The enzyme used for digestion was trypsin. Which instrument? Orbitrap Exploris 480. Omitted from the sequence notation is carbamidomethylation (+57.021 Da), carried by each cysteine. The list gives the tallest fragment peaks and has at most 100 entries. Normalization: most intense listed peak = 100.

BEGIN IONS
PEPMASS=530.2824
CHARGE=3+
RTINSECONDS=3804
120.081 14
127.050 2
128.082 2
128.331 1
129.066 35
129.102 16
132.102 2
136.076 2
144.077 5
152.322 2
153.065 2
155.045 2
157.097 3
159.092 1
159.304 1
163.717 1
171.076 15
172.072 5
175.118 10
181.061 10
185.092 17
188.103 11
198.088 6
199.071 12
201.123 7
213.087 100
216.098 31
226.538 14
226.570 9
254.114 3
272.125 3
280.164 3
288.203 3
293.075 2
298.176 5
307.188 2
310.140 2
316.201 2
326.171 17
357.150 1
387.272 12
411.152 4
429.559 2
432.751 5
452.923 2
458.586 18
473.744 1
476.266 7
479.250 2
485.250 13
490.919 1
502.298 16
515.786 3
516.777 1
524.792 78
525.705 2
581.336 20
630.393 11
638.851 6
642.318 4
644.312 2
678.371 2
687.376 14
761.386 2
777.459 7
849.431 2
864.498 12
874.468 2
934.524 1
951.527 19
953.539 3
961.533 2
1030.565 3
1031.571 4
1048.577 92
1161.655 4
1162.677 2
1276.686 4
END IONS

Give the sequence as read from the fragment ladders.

A neutral mass of 1587.825 Da follows from the precursor at m/z 530.2824 with charge 3+.

Reading the y ions from the C-terminus, with water plus a proton (19.018) as the start:
y1 175.118: +156.100 = R
y2 288.203: +113.085 = L/I
y3 387.272: +99.069 = V
y4 502.298: +115.026 = D
y5 630.393: +128.095 = K
y6 777.459: +147.066 = F
y7 864.498: +87.039 = S
y8 951.527: +87.029 = S
y9 1048.577: +97.050 = P
y10 1161.655: +113.078 = L/I
y11 1276.686: +115.031 = D
Last y -> MH+ (whole peptide): 312.15 = an unassigned stretch

Result: [312.15]DLPSSFKDVLR, incomplete where a mass is shown. Leu and Ile weigh the same, so both are written L.

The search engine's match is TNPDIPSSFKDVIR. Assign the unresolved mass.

312.15 Da is TNP, whose residues add up to 312.143.
Calculated mass 1587.826 Da; observed 1587.825 Da.

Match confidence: 99%
Peak assignments:
int. PD: 213.087
y9: 1048.577
y9++: 524.792
b2: 216.098
y10++: 581.336
y8: 951.527
y12+++: 458.586
int. PDI: 326.171
int. PS: 185.092
y4: 502.298
y12++: 687.376
imm(F): 120.081
b2-NH3: 199.071
y3: 387.272
y7: 864.498
y5: 630.393
a2: 188.103
y1: 175.118
y8++: 476.266
y6: 777.459
b2-H2O: 198.088
y11++: 638.851
y7++: 432.751
int. IPS: 298.176
y10: 1161.655
b12-H2O++: 642.318
b4-NH3: 411.152
y11: 1276.686
int. PS-CO: 157.097
int. PSS: 272.125
int. IPS-H2O: 280.164
y9-H2O++: 515.786
y2: 288.203
y9-H2O: 1030.565
int. PSS-H2O: 254.114
y12-H2O++: 678.371
y5-NH3++: 307.188